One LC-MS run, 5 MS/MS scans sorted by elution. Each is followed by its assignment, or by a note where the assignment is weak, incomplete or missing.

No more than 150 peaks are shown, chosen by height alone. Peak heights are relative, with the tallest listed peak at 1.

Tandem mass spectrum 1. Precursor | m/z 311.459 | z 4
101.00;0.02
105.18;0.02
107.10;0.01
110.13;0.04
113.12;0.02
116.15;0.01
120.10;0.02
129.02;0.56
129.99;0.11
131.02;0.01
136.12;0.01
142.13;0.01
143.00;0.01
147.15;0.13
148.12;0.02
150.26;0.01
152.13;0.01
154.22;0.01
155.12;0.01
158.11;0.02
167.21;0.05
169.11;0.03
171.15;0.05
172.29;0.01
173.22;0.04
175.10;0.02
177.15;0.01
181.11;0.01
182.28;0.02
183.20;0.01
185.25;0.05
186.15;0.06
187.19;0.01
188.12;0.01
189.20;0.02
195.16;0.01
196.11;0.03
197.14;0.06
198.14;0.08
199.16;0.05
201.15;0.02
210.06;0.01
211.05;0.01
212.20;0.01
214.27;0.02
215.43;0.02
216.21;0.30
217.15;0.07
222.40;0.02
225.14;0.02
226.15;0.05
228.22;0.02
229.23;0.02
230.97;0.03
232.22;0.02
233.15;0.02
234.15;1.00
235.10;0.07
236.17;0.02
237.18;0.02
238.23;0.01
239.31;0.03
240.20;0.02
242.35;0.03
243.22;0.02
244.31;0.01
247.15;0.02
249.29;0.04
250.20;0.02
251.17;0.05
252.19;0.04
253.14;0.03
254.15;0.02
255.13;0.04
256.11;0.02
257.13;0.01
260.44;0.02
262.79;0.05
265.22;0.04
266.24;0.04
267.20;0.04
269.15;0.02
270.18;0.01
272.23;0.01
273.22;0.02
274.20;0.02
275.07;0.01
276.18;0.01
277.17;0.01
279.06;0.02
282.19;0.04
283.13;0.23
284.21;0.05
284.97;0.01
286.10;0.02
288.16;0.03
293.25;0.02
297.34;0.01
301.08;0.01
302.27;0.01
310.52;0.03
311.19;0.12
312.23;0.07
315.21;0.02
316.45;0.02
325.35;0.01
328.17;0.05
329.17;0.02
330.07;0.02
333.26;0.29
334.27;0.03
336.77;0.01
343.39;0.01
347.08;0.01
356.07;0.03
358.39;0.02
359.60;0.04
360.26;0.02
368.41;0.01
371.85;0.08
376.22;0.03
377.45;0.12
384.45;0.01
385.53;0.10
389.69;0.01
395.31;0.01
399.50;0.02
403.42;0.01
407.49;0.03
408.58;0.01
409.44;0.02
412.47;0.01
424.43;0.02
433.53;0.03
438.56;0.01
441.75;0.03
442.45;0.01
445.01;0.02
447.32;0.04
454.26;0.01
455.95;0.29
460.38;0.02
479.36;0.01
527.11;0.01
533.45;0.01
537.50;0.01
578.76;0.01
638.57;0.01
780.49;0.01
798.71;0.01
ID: [Carbamidomethyl]-IKLGLKSLVSK
Confidence: uncertain, 60%
Other candidates: IKLGLK[Carbamidomethyl]SLVSK (outside chance, 25%)
These differ only in where the modification sits.
Fragment ions (top candidate): y1-18 (129.02), y1 (147.15), b1 (171.15), y2-18 (216.21), y2 (234.15), b5-18^2 or b5-17^2 (283.13), y3 (333.26), b8^2 (455.95)

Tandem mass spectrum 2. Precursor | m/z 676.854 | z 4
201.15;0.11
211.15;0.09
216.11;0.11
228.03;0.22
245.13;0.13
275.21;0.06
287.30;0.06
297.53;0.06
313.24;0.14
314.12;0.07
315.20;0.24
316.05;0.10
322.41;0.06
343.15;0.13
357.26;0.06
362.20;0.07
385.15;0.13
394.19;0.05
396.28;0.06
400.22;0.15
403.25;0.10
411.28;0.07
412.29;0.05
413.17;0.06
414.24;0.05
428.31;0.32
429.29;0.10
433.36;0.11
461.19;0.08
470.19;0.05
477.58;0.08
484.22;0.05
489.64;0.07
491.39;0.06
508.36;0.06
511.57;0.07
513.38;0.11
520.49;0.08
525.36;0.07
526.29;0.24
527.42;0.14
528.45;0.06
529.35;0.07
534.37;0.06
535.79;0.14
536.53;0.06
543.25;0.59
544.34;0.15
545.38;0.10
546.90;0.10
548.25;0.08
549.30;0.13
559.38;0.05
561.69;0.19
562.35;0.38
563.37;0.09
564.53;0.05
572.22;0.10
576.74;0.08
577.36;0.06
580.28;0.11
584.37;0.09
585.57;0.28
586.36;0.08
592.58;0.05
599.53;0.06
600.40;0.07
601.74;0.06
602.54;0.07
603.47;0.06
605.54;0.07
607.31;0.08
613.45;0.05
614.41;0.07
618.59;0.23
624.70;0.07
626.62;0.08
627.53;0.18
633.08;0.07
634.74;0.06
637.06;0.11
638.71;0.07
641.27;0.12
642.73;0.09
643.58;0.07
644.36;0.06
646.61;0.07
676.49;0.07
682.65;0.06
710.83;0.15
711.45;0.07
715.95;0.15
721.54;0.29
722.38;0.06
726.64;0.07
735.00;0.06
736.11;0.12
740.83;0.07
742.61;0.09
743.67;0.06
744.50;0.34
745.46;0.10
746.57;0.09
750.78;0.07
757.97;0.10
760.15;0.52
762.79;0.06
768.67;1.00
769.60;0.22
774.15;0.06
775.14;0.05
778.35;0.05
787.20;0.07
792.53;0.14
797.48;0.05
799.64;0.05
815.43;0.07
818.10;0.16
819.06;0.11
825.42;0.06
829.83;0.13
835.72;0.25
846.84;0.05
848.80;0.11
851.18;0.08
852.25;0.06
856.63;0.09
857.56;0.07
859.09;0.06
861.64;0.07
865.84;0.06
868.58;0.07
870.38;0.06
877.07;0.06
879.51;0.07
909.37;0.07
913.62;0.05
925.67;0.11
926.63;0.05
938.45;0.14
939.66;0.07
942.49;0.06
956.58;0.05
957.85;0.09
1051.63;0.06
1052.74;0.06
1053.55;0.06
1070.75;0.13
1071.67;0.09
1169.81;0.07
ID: SLNLDPSKTNVN[Deamidated]GGAIALGHPLAGSGSR
Confidence: probable, 95%
Other candidates: nothing close
Fragment ions: b2 (201.15), y2-17 (245.13), b3 (315.20), b4 (428.31), b4 13C (429.29), b5-17 or y11^2 (526.29), y6 (534.37), b10^2 (535.79), b5 (543.25), b5 13C (544.34), b11^2 (585.57), y13^2 (618.59), y16^2 (710.83), y8 (744.50), y8 13C (745.46), y24^3 (760.15), y17^2 (768.67), y18^2 (818.10), y26^3 (835.72), y20^2 (925.67), y10 (938.45), b9 (956.58), y11 (1051.63), b10 (1070.75), b10 13C (1071.67)

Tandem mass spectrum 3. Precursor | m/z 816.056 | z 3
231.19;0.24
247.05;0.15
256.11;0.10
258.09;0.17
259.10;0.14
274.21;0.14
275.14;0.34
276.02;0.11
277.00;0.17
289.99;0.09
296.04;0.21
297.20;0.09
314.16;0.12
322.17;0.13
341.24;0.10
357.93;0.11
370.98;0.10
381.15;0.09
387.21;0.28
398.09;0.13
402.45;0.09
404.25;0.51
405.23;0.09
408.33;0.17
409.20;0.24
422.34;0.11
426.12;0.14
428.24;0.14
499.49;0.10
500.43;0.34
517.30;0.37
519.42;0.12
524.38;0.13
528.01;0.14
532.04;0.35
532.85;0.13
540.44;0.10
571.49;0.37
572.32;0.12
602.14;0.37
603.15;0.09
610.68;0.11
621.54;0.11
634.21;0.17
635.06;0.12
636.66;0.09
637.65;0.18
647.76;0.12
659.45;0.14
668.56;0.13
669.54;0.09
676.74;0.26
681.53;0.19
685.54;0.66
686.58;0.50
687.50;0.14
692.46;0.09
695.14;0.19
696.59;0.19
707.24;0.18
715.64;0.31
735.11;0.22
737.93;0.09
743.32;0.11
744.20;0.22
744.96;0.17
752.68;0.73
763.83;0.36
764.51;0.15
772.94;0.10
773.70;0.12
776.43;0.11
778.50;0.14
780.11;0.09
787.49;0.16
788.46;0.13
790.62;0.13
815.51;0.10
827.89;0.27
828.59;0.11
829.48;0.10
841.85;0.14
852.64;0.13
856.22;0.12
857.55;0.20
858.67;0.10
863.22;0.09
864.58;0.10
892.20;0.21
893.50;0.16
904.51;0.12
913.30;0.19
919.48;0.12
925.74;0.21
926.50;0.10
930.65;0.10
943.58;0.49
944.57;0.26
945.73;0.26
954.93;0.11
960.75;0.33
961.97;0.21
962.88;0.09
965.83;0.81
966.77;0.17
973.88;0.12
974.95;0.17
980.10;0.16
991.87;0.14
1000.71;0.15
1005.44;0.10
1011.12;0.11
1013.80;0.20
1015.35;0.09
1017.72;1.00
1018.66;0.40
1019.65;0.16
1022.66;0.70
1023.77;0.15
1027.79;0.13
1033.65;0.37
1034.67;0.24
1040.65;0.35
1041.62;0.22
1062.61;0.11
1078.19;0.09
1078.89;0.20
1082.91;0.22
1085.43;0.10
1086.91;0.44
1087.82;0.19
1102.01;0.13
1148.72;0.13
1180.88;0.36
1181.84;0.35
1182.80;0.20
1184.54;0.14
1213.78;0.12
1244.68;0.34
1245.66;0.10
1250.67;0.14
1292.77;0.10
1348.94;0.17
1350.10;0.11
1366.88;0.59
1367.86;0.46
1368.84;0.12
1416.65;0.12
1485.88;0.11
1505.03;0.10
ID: NC[Carbamidomethyl]ELFEKHGEYGFQNALIVR with a sodium ion in place of a proton (+21.982 Da); the site is not settled
Confidence: probable, 90%
Other candidates: nothing close
Fragment ions: y2 (274.21), b2 (275.14), b3 (404.25), b3 13C (405.23), y4 (500.43), b4 (517.30), y5 (571.49), y5 13C (572.32), y6-17 (668.56), y6 (685.54), b11^2 (715.64), y13^2 (752.68), y15^2 (892.20), b7 (943.58), b7 13C (944.57), y8 (960.75), y16^2 (965.83), y9-17 (1000.71), y9 (1017.72), y9 13C (1018.66), b8-18 (1062.61), y18^2 (1086.91), y10 (1180.88), y12 (1366.88), y12 13C (1367.86)

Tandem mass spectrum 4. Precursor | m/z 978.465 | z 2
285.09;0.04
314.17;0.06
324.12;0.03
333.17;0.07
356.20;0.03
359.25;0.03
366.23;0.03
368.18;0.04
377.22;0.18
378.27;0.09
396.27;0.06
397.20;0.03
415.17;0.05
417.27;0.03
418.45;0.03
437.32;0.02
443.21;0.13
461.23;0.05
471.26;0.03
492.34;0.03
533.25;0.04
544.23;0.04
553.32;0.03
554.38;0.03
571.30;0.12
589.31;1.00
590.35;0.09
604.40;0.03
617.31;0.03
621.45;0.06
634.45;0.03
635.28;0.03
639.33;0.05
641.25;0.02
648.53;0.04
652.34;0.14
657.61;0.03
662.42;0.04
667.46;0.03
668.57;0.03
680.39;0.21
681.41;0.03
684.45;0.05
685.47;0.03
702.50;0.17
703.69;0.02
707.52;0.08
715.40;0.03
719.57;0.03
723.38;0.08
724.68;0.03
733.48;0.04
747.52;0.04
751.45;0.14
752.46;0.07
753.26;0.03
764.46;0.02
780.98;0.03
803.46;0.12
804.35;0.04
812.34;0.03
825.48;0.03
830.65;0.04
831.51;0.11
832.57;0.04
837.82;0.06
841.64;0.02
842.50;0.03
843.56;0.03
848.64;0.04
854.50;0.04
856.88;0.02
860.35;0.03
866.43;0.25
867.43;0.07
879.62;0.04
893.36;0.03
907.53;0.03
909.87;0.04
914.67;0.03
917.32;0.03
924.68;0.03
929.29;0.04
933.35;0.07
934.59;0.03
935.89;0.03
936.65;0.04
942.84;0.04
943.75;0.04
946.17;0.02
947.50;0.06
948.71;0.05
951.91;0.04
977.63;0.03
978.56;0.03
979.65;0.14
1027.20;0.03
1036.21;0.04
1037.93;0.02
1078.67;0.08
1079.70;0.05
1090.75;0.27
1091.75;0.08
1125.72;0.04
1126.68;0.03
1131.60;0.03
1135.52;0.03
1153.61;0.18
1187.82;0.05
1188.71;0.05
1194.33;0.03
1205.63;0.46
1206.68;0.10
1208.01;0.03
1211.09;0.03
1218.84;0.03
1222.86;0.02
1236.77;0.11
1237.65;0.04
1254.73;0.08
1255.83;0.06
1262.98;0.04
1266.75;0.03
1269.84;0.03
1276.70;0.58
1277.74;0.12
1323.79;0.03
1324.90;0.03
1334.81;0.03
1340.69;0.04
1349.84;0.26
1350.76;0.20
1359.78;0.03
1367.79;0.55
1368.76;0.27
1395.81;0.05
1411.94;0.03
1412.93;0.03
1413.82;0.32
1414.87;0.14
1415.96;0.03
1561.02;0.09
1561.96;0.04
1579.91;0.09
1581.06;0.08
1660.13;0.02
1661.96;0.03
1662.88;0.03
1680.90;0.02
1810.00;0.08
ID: FFTFHADIC[Propionamide]TLPDTEK
Confidence: favoured, 75%
Other candidates: nothing close
Fragment ions: y3-18 (359.25), y3 (377.22), b3 (396.27), y4 (492.34), y5-18 (571.30), y5 (589.31), y5 13C (590.35), a5 (652.34), b5-18 (662.42), b5 (680.39), b5 13C (681.41), y6 (702.50), y6 13C (703.69), b6-18 (733.48), b6 (751.45), b6 13C (752.46), y7 (803.46), y7 13C (804.35), y14^2 (831.51), b7 (866.43), b7 13C (867.43), y9 (1090.75), y9 13C (1091.75), b9-18 (1135.52), b9 (1153.61), y10 (1205.63), y10 13C (1206.68), b10-18 (1236.77), b10-18 13C (1237.65), b10 (1254.73), b10 13C (1255.83), y11 (1276.70), y11 13C (1277.74), b11-18 (1349.84), b11-18 13C (1350.76), b11 (1367.79), b11 13C (1368.76), y12-18 (1395.81), y12 (1413.82), y12 13C (1414.87), y13 (1561.02), y13 13C (1561.96), b13 (1579.91), b13 13C (1581.06), y14 (1661.96), b14 (1680.90), b15 (1810.00)

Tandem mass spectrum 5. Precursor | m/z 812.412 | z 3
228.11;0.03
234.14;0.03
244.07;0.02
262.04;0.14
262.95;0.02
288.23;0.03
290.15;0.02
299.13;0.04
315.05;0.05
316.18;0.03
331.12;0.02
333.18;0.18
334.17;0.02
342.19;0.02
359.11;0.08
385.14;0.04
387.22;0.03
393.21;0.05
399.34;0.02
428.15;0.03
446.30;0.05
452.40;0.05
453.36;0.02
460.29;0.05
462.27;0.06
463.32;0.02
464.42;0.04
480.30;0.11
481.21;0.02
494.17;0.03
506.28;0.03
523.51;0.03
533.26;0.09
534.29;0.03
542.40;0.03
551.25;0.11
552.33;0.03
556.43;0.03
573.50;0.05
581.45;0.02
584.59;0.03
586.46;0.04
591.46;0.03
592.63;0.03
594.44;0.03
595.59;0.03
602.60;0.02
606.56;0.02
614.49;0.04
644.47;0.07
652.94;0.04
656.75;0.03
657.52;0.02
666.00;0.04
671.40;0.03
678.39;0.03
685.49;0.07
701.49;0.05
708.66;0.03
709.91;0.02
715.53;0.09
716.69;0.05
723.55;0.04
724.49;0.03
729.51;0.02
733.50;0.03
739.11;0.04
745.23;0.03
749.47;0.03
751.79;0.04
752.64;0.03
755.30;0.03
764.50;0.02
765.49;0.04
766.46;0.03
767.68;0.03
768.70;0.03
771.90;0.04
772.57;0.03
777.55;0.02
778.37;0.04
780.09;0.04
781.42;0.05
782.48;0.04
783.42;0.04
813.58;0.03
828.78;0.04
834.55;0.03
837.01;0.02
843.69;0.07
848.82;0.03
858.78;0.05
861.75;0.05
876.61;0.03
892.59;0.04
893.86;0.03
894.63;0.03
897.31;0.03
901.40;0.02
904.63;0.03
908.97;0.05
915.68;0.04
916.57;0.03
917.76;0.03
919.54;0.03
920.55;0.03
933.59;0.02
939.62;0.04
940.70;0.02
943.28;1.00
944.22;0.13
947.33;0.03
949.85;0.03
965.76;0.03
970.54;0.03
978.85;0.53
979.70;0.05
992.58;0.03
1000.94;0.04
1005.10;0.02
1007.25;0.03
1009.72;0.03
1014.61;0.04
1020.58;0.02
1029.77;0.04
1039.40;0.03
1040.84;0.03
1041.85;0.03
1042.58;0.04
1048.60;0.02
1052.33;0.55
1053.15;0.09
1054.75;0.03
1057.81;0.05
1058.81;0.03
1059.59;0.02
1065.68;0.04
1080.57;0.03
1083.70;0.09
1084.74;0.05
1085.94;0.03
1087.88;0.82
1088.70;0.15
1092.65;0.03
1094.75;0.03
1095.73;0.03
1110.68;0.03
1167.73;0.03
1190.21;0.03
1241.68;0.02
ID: SC[Propionamide]AFAPADVTSEKDVQAALTLAR
Confidence: favoured, 75%
Other candidates: nothing close
Fragment ions: b2 (262.04), b3 (333.18), y4 (460.29), b4 (480.30), b4 13C (481.21), b5-18 (533.26), b5-18 13C (534.29), b5 (551.25), b5 13C (552.33), y5 (573.50), y6 (644.47), y7 (715.53), y7 13C (716.69), y18^2 (943.28), y19^2 (978.85), y20^2 (1052.33), y21^2 (1087.88)

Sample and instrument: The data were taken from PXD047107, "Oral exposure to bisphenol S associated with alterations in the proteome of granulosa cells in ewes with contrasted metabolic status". The sample was obtained from Ovis aries. Recorded for this sample: strain: Ile-de-France; material: granulosa cells from preovulatory follicles; fraction: gel band 3. enzyme=trypsin. Analysis was carried out on LTQ Orbitrap Velos. MS2 resolution: low (0.5 m/z tolerance).